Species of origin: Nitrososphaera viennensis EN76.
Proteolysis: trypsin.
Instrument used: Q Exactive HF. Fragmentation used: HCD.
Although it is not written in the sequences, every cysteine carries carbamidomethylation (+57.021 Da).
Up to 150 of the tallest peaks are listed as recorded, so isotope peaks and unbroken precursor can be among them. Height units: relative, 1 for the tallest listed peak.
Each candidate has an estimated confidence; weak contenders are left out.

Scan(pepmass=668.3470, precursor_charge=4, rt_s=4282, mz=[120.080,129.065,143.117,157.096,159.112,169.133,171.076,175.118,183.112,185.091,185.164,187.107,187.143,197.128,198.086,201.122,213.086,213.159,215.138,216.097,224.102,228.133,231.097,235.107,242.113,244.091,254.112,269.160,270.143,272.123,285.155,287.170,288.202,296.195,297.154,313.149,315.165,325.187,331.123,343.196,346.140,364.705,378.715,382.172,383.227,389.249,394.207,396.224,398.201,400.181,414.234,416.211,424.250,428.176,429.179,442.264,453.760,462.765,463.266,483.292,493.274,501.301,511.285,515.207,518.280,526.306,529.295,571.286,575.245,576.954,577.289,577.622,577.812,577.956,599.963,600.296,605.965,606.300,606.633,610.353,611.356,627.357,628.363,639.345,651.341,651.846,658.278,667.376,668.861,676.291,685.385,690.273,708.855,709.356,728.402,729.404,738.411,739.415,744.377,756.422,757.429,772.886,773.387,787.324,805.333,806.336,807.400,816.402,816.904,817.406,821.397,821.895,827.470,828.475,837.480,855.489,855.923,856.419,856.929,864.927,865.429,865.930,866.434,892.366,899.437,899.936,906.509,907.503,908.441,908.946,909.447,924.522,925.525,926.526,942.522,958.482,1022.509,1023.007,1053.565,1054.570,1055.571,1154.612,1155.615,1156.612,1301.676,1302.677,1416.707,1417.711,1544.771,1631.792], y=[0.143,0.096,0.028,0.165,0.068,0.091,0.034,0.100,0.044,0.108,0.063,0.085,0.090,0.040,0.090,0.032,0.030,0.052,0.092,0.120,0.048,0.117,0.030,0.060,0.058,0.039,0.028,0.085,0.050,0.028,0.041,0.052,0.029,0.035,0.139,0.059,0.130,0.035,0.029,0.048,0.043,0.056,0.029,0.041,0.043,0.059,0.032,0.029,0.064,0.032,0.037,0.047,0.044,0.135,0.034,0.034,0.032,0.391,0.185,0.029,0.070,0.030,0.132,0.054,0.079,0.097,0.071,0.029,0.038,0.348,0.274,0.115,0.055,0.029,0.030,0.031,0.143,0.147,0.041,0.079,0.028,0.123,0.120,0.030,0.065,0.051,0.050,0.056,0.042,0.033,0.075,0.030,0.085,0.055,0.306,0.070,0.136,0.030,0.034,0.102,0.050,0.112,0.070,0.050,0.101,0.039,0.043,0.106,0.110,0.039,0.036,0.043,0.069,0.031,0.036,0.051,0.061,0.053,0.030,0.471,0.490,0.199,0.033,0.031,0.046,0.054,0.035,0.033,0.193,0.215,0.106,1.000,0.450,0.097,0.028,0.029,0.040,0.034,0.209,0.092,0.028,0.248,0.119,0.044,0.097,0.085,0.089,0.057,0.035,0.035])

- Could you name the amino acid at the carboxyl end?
  R = arginine.

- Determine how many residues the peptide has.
  Its length is 27 residues.

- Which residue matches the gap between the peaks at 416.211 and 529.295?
  With a residue mass of 113.084, leucine or isoleucine (L/I) matches the gap of 113.084.

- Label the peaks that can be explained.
  175.12: y1, 288.20: y2, 389.25: y3, 526.31: y4, 627.36: y5, 728.40: y6, 364.71: y6²⁺, 827.47: y7, 414.23: y7²⁺, 924.52: y8, 462.77: y8²⁺, 1053.57: y9, 1154.61: y10, 577.81: y10²⁺, 1301.68: y11, 651.34: y11²⁺, 1416.71: y12, 708.86: y12²⁺, 744.38: y13²⁺, 1544.77: y14, 772.89: y14²⁺, 1631.79: y15, 816.40: y15²⁺, 864.93: y16²⁺, 576.95: y16³⁺, 908.44: y17²⁺, 605.97: y17³⁺, 129.07: b2, 216.10: b3, 315.17: b4, 416.21: b5, 529.30: b6, 685.39: b8, 756.42: b9, 855.49: b10, 942.52: b11, 906.51: y8-H2O, 453.76: y8-H2O²⁺, 518.28: y9-H2O²⁺, 807.40: y15-H2O²⁺, 855.92: y16-H2O²⁺, 899.44: y17-H2O²⁺, 198.09: b3-H2O, 297.15: b4-H2O, 398.20: b5-H2O, 511.29: b6-H2O, 610.35: b7-H2O, 738.41: b9-H2O, 837.48: b10-H2O, 287.17: a4, 501.30: a6, 157.10: int VG, 159.11: int SV-CO, 169.13: int PV-CO, 183.11: int VT-H2O, 185.09: int SP, 185.16: int LV-CO, 187.11: int SV, 187.14: int TL-CO, 197.13: int PV, 201.12: int VT, 213.09: int TE-H2O, 213.16: int LV, 215.14: int TL, 224.10: int PSG-H2O, 228.13: int VGA, 231.10: int TE, 242.11: int PSG, 244.09: int GAD, 254.11: int SPS-H2O, 272.12: int SPS, 313.15: int PSGA, 331.12: int SGAD, 428.18: int PSGAD, 575.25: int PSGADF, 120.08: immonium F, 429.18: int PSGAD iso1, 463.27: y8²⁺ iso1, 577.29: y16³⁺ iso1, 577.62: y16³⁺ iso2, 577.96: y16³⁺ iso3, 606.30: y17³⁺ iso1, 606.63: y17³⁺ iso2, 611.36: b7-H2O iso1, 651.85: y11²⁺ iso1, 709.36: y12²⁺ iso1, 729.40: y6 iso1, 739.42: b9-H2O iso1, 757.43: b9 iso1, 773.39: y14²⁺ iso1, 816.90: y15²⁺ iso1, 817.41: y15²⁺ iso2, 828.48: y7 iso1, 856.42: y16-H2O²⁺ iso1, 865.43: y16²⁺ iso1, 865.93: y16²⁺ iso2, 866.43: y16²⁺ iso3, 899.94: y17-H2O²⁺ iso1, 908.95: y17²⁺ iso1, 909.45: y17²⁺ iso2, 925.53: y8 iso1, 926.53: y8 iso2, 1054.57: y9 iso1, 1055.57: y9 iso2, 1155.62: y10 iso1, 1156.61: y10 iso2, 1302.68: y11 iso1, 1417.71: y12 iso1

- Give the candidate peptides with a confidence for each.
  AGSVTLVGAVSPSGADFTEPVTTHTIR
Match confidence: 0.99